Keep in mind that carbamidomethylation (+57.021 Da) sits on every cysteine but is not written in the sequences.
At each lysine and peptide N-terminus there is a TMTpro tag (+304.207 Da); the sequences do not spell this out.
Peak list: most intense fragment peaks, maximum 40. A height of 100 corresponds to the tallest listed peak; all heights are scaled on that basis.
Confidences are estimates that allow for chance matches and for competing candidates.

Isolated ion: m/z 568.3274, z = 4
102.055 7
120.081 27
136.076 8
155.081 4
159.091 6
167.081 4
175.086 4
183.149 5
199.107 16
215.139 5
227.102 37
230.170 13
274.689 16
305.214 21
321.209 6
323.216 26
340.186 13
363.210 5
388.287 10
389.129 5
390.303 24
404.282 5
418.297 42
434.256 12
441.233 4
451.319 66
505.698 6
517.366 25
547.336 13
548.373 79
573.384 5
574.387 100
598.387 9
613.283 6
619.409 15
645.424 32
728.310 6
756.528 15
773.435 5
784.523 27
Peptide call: IVGPLPELTGDDNPPK 0.90
Chemical formula: C90[13C]14H170N20[15N]4O31 | Calculated monoisotopic mass: 2269.2815 Da | Mass error: -0.4 ppm | Share of listed intensity explained: 78% | Bonds covered: 7 of 15 | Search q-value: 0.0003 | Stretches of unproven order: P4-L5, P6-N13
Peak labels:
* 102.06 = imm(E)
* 155.08 = int. GP
* 199.11 = int. PE-CO
* 215.14 = int. LT
* 227.10 = int. PE
* 274.69 = y2 2+
* 305.21 = cleaved tag
* 323.22 = y3 2+
* 340.19 = int. LPE
* 389.13 = int. TGDD
* 390.30 = a1
* 418.30 = b1
* 441.23 = int. PELT
* 451.32 = y1
* 517.37 = b2
* 548.37 = y2
* 574.39 = b3
* 613.28 = int. PELTGD
* 645.42 = y3
* 756.53 = a5
* 784.52 = b5

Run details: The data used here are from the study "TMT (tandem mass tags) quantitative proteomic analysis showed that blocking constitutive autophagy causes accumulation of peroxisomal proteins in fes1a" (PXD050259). Biological source: Arabidopsis thaliana. Conditions of this sample: material: seedlings; medium: MS solid medium. Enzymatic digestion was performed using trypsin. Recorded with HCD fragmentation (instrument: Q Exactive HF).